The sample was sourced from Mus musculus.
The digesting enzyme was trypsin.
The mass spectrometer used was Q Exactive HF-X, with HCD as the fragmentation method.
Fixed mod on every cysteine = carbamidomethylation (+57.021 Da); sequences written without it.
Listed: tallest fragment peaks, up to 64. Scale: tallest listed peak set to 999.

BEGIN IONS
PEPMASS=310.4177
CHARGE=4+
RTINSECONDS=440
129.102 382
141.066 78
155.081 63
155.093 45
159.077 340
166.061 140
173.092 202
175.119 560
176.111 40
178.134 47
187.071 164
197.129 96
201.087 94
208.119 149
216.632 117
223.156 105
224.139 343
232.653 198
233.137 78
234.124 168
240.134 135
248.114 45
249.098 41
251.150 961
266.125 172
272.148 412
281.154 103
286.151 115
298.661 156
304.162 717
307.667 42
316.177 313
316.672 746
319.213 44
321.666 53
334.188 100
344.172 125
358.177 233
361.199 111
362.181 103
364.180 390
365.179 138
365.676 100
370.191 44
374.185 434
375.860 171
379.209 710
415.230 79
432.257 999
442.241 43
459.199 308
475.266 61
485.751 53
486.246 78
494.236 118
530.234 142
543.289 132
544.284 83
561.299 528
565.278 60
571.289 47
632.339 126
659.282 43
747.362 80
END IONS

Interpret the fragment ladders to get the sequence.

For precursor m/z 310.4177 and charge 4+: neutral mass 1237.642 Da.

For the y series, read from the C-terminus and start from water plus a proton (19.018):
y1 175.119: +156.101 = R
y2 304.162: +129.043 = E
y3 432.257: +128.095 = K
y4 561.299: +129.042 = E
y5 632.339: +71.040 = A
y6 747.362: +115.023 = D
From the last y ion to the whole peptide (MH+): 491.29 = residues not identified by this step

b series from the N-terminal end, starting value H+ (1.007):
b2 251.150: +250.143 = maybe H + L/I; order not shown
b3 379.209: +128.059 = Q

From b 379.209, y 747.362 and the neutral mass: 113.09 = L/I

From these steps alone: <gap 250.143>QLDAEKER. Any L could be I.

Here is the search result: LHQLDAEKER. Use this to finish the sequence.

- LH: calculated 250.143, observed 250.143
The peptide's calculated mass is 1237.641 Da.

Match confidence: very high
What each peak is: internal-DA-CO 159.077; internal-AE-CO 173.092; y1 175.119; internal-DA 187.071; internal-AE 201.087; y3-NH3^2 208.119; y3^2 216.632; a2 223.156; b2-H2O 233.137; b2 251.150; internal-HQ 266.125; y4-H2O^2 272.148; y4^2 281.154; y2-H2O 286.151; y2 304.162; y5-H2O^2 307.667; y5^2 316.672; b3-H2O 361.199; b3-NH3 362.181; y6-H2O^2 365.179; y6-NH3^2 365.676; y6^2 374.185; y9^3 375.860; b3 379.209; y3-NH3 415.230; y3 432.257; b4-NH3 475.266; y8-H2O^2 485.751; y8-NH3^2 486.246; internal-HQLD 494.236; y4-H2O 543.289; y4 561.299; y5 632.339; y6 747.362